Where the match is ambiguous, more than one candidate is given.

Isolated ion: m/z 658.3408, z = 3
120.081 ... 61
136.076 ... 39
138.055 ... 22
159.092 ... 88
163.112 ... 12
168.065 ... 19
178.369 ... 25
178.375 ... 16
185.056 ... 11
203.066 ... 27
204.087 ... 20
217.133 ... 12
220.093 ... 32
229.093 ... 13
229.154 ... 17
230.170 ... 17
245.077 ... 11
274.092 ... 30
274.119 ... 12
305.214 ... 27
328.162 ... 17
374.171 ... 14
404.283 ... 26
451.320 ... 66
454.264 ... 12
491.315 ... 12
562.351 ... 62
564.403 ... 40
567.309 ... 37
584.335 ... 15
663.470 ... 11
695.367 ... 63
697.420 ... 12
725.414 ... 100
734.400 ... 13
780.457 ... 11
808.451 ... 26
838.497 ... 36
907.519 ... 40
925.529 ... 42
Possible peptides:
1. (+304.21)-VSAYISWMNNVIASN (confidence 0.99)
Modifications: a TMTpro tag on the N-terminus | Elemental formula: C82[13C]7H138N20[15N]2O26S | Monoisotopic mass: 1972.0049 Da | Precursor mass error: -2.2 ppm | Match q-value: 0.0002 | Organism: Mus musculus | Neutral mass: 1972.001 Da
Interpreted peaks: 136.076 = imm(Y); 159.092 = imm(W); 203.066 = y2-NH3; 220.093 = y2; 229.093 = internal NN; 274.119 = internal SW; 305.214 = intact tag; 328.162 = internal NNV; 404.283 = b1; 491.315 = b2; 562.351 = b3; 697.420 = a4; 725.414 = b4; 838.497 = b5; 907.519 = b6-H2O; 925.529 = b6

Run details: organism=Mus musculus. Experimental condition: material: pancreas tissue; extract: phosphopeptide enrichment (Fe-NTA). The digestion used trypsin. Precursors were fragmented using HCD; instrument: Orbitrap Fusion Lumos.